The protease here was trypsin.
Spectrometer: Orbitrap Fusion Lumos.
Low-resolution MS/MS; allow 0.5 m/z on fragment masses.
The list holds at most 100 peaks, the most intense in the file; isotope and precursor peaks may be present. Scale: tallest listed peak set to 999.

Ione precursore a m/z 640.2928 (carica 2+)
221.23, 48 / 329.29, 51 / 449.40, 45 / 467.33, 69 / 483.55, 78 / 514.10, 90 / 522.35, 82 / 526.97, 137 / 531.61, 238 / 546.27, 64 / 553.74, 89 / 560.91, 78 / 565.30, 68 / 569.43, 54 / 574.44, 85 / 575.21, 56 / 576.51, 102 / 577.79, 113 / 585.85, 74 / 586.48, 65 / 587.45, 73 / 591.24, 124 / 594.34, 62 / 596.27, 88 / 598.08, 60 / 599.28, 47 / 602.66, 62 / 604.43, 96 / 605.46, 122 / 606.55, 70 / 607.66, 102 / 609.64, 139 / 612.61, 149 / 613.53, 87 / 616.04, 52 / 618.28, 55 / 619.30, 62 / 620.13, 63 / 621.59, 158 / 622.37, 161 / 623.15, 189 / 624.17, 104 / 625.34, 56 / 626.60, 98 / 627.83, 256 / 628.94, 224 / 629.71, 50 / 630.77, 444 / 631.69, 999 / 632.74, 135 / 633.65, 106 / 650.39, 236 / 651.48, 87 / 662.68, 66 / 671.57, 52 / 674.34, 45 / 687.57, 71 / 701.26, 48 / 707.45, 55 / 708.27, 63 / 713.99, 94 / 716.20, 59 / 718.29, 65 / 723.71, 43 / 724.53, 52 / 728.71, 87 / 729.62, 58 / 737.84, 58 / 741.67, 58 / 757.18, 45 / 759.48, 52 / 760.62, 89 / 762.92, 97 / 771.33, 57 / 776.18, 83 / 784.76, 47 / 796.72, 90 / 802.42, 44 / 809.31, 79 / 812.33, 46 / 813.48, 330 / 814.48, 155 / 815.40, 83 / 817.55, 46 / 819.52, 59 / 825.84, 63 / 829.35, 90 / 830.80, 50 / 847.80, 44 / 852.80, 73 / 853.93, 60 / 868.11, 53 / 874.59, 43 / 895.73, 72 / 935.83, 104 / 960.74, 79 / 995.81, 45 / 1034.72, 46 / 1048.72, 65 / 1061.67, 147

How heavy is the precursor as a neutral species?
The neutral mass is 1278.571 Da, from (m/z − 1.00728) × 2.

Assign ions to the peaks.
b4-H2O (449.40) | b4 (467.33) | y4 (522.35) | y9(2+) (531.61) | precursor-H2O(2+) (631.69) | y6 (650.39) | y6 iso1 (651.48) | b6 (687.57) | y7 (813.48) | y7 iso1 (814.48) | y9 (1061.67)

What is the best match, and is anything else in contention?
AFTFYGAEM(+15.99)AR (confidence 99%)